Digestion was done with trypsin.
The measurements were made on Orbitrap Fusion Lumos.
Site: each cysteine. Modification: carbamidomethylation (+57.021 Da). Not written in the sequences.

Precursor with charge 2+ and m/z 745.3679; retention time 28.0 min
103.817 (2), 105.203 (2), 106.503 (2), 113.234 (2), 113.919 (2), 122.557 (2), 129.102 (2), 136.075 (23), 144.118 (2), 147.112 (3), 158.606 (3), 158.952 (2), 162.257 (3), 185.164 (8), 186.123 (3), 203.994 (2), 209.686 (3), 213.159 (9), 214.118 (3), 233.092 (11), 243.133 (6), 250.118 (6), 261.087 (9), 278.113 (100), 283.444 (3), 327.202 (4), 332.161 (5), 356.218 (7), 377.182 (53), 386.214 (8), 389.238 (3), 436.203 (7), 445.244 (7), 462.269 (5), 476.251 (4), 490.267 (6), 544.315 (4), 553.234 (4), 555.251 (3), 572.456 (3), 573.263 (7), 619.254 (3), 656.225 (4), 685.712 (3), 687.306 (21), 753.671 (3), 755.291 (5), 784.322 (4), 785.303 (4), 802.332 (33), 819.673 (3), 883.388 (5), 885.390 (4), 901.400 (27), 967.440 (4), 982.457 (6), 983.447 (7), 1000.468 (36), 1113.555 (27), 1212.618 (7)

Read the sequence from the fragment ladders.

Precursor (2+) at m/z 745.3679: neutral mass 1488.721 Da.

y series read C-terminus first; origin at water plus a proton (19.018):
y1 147.112: +128.094 = K
y 436.203: +289.091 = possibly C(+57.02) + E
y 573.263: +137.060 = H
y 687.306: +114.043 = N
y 802.332: +115.026 = D
y 901.400: +99.068 = V
y 1000.468: +99.068 = V
y 1113.555: +113.087 = L/I
y 1212.618: +99.063 = V
From the final y ion to the full peptide (MH+): 277.11 = possibly N + Y

b ladder as read from the N-terminus, with a proton (1.007) as the base:
b2 278.113: +277.106 = possibly N + Y
b3 377.182: +99.069 = V
b4 490.267: +113.085 = L/I

These steps get as far as <gap 277.106>VLVVDNH<gap 289.091>K, leaving the gaps open. Any L could be I.

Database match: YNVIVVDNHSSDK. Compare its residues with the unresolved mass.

YN weighs 277.106, for the gap of 277.106.
SSD weighs 289.091, for the gap of 289.091.
The peptide's calculated mass is 1488.721 Da.

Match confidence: high
Ions assigned: 129.102 y1-H2O; 136.075 imm(Y); 147.112 y1; 185.164 internal VI-CO; 186.123 internal NV-CO; 213.159 internal VI; 214.118 internal NV; 250.118 a2; 261.087 b2-NH3; 278.113 b2; 327.202 internal NVI; 377.182 b3; 436.203 y4; 462.269 a4; 490.267 b4; 555.251 y5-H2O; 573.263 y5; 687.306 y6; 784.322 y7-H2O; 785.303 y7-NH3; 802.332 y7; 883.388 y8-H2O; 901.400 y8; 982.457 y9-H2O; 983.447 y9-NH3; 1000.468 y9; 1113.555 y10; 1212.618 y11